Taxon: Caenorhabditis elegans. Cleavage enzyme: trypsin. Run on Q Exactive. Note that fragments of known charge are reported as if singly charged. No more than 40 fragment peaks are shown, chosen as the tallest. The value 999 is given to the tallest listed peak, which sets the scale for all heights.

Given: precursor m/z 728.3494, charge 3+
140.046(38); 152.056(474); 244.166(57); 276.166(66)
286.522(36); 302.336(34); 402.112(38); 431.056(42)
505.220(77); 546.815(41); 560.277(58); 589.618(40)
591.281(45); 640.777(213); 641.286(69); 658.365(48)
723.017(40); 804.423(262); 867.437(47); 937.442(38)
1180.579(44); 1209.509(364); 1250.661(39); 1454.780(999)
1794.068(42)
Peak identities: y2 +PK (244.166) | y7 (804.423) | b8++ (505.220) | b10 +AE (1209.509) | b11++ +A (640.777)
Leading candidate: (fo)-ESDELRHNAEAVPTQYAPK
Probability: 0.25
Other candidates: ES(fo)DELRHNAEAVPTQYAPK (0.10)
The site of the modification is ambiguous.